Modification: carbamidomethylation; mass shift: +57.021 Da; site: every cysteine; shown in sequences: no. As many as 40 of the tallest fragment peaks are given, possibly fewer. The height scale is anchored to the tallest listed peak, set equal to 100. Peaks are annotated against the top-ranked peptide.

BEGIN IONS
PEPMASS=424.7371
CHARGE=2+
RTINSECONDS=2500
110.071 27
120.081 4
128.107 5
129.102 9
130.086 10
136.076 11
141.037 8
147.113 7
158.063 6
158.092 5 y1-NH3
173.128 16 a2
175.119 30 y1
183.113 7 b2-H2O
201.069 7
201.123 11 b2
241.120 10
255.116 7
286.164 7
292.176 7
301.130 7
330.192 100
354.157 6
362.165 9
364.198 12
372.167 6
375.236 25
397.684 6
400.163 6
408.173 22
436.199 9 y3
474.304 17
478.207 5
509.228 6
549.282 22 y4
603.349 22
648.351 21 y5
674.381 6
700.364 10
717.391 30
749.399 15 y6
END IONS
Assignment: VTVLCTR
Confidence: 0.98
Modified residues: only the fixed ones | Calculated mass: 847.4586 Da | Backbone bonds with an ion: 5 of 6 | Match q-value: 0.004 | Source protein: Seven-bladed beta-propeller protein Rv1057 (Rv1057, O53405) | Protein's organism: Mycobacterium tuberculosis | Observed mass: 847.460 Da | Residues the ladder does not order: C5-T6
Probably mixed in: MNEVSIR/2 at m/z 424.72, with 375.236 -> y3, 474.304 -> y4, 603.349 -> y5, 717.391 -> y6

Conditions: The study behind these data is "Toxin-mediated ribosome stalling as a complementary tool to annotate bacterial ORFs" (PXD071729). The sample originates from Mycobacterium tuberculosis H37Rv. Enzyme used for proteolysis: trypsin. What were the spectra measured on? Orbitrap Eclipse.